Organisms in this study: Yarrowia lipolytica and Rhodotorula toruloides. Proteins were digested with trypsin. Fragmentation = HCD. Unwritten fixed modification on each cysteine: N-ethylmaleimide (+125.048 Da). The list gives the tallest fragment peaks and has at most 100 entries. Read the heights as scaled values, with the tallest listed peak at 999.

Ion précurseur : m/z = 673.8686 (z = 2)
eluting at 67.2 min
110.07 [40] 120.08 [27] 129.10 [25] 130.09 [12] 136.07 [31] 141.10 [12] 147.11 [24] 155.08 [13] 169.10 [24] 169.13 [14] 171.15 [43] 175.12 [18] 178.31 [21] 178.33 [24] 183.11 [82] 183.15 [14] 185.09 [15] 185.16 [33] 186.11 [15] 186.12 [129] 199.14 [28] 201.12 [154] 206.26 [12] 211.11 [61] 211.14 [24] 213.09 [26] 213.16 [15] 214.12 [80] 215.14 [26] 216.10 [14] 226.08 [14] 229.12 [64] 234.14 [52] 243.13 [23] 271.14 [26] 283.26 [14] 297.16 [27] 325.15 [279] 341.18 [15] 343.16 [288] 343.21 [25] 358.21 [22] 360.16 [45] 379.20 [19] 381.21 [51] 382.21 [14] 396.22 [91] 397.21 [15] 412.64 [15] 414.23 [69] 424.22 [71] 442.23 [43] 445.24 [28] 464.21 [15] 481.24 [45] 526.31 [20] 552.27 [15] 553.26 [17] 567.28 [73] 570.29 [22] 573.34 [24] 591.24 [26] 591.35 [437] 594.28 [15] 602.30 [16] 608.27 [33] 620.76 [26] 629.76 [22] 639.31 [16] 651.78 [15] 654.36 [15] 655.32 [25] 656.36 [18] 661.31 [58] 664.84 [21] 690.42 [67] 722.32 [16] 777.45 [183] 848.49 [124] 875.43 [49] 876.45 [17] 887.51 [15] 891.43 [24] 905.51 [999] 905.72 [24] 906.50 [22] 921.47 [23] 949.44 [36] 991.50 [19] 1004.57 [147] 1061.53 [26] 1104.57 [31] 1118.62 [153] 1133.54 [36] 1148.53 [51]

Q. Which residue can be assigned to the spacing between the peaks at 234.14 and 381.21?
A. Between the peaks lies a gap of 147.07, matching phenylalanine (F), for which the residue mass is 147.07.

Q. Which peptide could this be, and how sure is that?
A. EVNVGASVPLFSK (prob. 0.99)

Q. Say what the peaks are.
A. 120.08 imm(F) | 129.10 y1-H2O | 130.09 y1-NH3 | 147.11 y1 | 183.15 int(PL-CO) | 186.12 int(VN-CO) | 201.12 a2 | 211.11 b2-H2O | 211.14 int(PL) | 214.12 int(VN) | 216.10 int(GAS) | 229.12 b2 | 234.14 y2 | 271.14 int(NVG) | 325.15 b3-H2O | 343.16 b3 | 358.21 int(PLF) | 381.21 y3 | 414.23 a4 | 424.22 b4-H2O | 442.23 b4 | 445.24 int(PLFS) | 481.24 b5-H2O | 552.27 b6-H2O | 553.26 b6-NH3 | 570.29 b6 | 573.34 y5-H2O | 591.35 y5 | 639.31 b7-H2O | 690.42 y6 | 777.45 y7 | 848.49 y8 | 905.51 y9 | 1004.57 y10 | 1118.62 y11

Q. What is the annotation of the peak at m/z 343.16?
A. The identity of the m/z 343.16 peak is b3: the first 3 residues (EVN), charge 1+.